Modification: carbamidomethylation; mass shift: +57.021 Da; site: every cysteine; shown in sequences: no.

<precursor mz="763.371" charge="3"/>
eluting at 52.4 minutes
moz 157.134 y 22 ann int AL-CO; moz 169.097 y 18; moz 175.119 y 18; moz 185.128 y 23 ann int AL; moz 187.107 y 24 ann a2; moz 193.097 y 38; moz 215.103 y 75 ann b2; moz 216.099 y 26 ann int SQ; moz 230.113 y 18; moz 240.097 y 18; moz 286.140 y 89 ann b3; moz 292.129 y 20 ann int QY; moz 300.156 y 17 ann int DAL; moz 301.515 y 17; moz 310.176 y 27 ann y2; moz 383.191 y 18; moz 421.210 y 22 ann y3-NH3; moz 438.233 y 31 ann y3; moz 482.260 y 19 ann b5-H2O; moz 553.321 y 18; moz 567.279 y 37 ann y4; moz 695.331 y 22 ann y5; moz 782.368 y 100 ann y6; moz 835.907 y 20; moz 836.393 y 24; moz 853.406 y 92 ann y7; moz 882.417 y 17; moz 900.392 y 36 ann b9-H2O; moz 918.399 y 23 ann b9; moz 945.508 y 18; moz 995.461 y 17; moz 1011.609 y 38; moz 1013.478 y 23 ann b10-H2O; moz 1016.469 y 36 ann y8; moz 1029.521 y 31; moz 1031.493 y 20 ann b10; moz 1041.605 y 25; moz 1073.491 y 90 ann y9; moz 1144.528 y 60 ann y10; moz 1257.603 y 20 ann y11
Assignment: VDALTTDDSILAGYASQEQYK
Assignment confidence: very high
Modified residues: none
Bonds covered: 13 of 20
Observed mass: 2287.091 Da

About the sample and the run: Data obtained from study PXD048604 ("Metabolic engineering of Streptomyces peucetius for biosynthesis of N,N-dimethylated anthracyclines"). Derived from Streptomyces peucetius subsp. caesius. Proteins were proteolysed with trypsin. Instrument used: Q Exactive HF. Fragmentation used: HCD.